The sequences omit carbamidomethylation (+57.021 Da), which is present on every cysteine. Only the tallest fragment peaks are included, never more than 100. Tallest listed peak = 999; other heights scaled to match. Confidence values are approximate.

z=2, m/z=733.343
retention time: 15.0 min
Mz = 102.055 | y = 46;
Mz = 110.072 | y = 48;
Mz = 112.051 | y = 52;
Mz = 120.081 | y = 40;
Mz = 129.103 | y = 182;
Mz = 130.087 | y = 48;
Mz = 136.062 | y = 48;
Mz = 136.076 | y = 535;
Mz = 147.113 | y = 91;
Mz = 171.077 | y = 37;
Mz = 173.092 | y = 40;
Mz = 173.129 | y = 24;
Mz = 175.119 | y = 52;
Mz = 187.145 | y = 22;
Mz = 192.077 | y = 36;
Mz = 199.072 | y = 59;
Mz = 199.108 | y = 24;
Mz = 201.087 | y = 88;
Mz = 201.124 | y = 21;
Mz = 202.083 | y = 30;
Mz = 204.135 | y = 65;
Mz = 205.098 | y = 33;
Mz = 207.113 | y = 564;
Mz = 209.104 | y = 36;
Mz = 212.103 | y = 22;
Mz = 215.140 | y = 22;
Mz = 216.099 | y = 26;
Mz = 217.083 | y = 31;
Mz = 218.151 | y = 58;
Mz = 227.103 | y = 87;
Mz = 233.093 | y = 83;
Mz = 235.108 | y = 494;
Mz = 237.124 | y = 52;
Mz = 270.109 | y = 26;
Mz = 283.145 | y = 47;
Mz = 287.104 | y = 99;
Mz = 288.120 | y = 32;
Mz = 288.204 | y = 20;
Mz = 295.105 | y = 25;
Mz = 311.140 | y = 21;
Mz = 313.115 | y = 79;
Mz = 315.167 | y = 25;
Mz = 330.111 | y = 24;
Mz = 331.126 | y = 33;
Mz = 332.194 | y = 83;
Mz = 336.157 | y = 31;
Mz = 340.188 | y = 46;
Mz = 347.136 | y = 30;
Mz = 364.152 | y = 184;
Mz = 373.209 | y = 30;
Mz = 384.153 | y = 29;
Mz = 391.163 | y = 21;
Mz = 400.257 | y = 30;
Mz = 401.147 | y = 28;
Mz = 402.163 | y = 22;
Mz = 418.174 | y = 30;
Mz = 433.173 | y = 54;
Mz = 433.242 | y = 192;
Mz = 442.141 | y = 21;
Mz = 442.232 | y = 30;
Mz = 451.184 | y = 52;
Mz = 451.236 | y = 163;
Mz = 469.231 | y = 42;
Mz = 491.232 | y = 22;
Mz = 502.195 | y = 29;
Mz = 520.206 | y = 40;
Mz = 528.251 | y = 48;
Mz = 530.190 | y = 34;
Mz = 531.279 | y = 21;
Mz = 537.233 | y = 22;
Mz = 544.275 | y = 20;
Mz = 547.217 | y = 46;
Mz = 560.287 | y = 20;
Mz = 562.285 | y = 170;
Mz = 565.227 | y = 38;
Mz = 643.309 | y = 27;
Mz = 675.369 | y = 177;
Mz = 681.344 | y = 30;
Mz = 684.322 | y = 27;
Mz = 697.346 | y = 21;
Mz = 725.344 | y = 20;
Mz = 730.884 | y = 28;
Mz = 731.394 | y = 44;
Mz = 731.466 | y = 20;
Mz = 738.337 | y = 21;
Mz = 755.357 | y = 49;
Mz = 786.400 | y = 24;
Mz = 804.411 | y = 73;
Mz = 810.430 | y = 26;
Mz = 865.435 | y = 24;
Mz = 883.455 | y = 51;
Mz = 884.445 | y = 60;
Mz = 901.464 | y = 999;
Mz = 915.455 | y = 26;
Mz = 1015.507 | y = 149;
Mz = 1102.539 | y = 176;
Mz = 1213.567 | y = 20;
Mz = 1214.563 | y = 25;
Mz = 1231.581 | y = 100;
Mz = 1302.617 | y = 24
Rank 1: YAESNPELETNAK
Assignment confidence: very high
PTMs: none | Elemental formula: C62H96N16O25 | Calculated mass: 1464.6733 Da | Explained intensity: 78% | Backbone bonds with an ion: 12 of 12 | Residues whose order the peaks leave open: none
Interpreted peaks: [(102.055, "E immonium"), (129.103, "y1-H2O"), (130.087, "y1-NH3"), (136.076, "Y immonium"), (147.113, "y1"), (173.092, "internal AE-CO"), (199.072, "internal ES-H2O"), (199.108, "internal PE-CO"), (201.087, "internal AE"), (201.124, "y2-NH3"), (202.083, "internal SN"), (207.113, "a2"), (212.103, "internal NP"), (216.099, "internal TN"), (217.083, "internal ES"), (218.151, "y2"), (227.103, "internal PE"), (235.108, "b2"), (270.109, "internal AES-H2O"), (288.120, "internal AES"), (313.115, "internal ESN-H2O"), (315.167, "y3-NH3"), (331.126, "internal ESN"), (332.194, "y3"), (336.157, "a3"), (340.188, "internal PEL"), (364.152, "b3"), (402.163, "internal AESN"), (433.173, "b4-H2O"), (433.242, "y4"), (442.232, "y8-H2O²⁺"), (451.184, "b4"), (451.236, "y8²⁺"), (469.231, "internal PELE"), (537.233, "a5"), (544.275, "y5-H2O"), (547.217, "b5-H2O"), (562.285, "y5"), (565.227, "b5"), (675.369, "y6"), (684.322, "internal PELETN"), (786.400, "y7-H2O"), (804.411, "y7"), (883.455, "y8-H2O"), (884.445, "y8-NH3"), (901.464, "y8"), (1015.507, "y9"), (1102.539, "y10"), (1213.567, "y11-H2O"), (1214.563, "y11-NH3"), (1231.581, "y11"), (1302.617, "y12")]

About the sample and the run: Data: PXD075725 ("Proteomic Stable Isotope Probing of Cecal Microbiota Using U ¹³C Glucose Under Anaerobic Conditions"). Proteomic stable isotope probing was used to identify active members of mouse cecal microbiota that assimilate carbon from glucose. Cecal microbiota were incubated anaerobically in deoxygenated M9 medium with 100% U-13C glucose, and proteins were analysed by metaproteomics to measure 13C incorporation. The sample: organism: mouse cecal microbiota; treatment: 100% U-13C glucose labelling; medium: deoxygenated M9 medium with 0.3 g/L sodium thioglycolate; setting: anaerobic incubation. Protein digestion was performed with trypsin. MS/MS on Orbitrap Fusion Lumos, fragmentation by HCD.